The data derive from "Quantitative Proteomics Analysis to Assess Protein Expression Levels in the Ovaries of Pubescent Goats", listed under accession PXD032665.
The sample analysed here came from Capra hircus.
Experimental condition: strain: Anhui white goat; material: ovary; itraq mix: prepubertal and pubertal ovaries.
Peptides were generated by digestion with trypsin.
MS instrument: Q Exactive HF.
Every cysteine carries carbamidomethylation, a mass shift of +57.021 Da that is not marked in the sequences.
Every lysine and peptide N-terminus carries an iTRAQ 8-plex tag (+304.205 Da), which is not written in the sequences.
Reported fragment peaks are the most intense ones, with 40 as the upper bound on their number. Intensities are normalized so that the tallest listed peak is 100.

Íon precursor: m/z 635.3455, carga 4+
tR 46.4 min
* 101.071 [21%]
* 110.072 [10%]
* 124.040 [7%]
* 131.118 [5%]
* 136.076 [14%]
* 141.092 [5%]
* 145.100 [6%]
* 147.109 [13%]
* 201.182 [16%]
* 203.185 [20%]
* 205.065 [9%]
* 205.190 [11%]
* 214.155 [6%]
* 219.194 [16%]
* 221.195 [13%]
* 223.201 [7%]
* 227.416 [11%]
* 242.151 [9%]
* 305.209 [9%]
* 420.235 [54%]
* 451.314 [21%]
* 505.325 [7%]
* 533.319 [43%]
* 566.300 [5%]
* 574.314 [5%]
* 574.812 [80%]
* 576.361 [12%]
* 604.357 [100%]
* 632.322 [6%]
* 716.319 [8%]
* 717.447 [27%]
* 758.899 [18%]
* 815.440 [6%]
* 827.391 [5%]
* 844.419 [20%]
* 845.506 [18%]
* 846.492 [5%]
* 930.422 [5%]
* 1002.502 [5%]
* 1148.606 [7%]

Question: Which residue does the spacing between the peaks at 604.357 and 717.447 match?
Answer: A difference of 113.090 is observed; it matches leucine or isoleucine (L/I), residue mass 113.084.

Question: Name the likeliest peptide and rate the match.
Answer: DLAIQLGM(+15.99)LDPAERDEK (confidence 99%)

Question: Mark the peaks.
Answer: 101.071: imm. Q, 205.065: internal-GM(+15.99), 305.209: cleaved tag, 420.235: b1, 451.314: y1, 505.325: a2, 533.319: b2, 566.300: y7-NH3++, 574.812: y7++, 576.361: a3, 604.357: b3, 632.322: y8++, 717.447: b4, 845.506: b5, 1148.606: y7

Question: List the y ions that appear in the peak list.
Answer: y1, y7 and y8.

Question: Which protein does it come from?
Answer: Thioredoxin domain-containing protein (A0A8C2R650), residues 234 to 250; it is shared, with other genes numbering 4.

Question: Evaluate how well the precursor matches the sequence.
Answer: The expected m/z is 635.3478, making the error -3.6 ppm.